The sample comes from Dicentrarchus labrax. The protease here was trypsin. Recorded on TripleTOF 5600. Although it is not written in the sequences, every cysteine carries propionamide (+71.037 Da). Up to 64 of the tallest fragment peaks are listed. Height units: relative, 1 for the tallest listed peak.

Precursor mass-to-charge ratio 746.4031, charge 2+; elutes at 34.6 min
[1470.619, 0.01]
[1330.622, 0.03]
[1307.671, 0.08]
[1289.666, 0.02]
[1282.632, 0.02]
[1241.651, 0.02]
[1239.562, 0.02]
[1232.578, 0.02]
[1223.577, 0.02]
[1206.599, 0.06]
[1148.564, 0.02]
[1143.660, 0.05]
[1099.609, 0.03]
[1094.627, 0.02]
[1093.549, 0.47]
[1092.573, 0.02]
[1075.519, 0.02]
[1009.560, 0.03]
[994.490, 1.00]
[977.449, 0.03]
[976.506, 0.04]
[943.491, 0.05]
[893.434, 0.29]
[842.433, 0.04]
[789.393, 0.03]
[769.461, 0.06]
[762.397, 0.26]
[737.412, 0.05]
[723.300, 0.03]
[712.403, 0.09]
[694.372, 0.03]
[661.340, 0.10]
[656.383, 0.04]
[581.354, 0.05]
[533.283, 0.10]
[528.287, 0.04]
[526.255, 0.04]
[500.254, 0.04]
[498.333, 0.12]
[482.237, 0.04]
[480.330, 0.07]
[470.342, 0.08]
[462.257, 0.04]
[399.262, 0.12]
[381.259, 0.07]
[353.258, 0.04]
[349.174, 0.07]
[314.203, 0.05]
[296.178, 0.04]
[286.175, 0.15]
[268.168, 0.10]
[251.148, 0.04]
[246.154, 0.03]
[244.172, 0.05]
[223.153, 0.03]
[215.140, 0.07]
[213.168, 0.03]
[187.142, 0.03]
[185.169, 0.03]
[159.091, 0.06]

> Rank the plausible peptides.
{"LATLVTMTQALCR": "confident"}

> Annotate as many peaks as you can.
462.257 is y3; 533.283 is y4; 661.340 is y5; 762.397 is y6; 893.434 is y7; 994.490 is y8; 1093.549 is y9; 1307.671 is y11; 286.175 is b3; 399.262 is b4; 498.333 is b5; 1143.660 is b11; 977.449 is y8-NH3; 1075.519 is y9-H2O; 1289.666 is y11-H2O; 268.168 is b3-H2O; 581.354 is b6-H2O; 712.403 is b7-H2O; 737.412 is precursor-H2O^2; 215.140 is internal TL

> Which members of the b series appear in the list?
b3, b4, b5 and b11.

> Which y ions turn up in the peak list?
y3, y4, y5, y6, y7, y8, y9 and y11.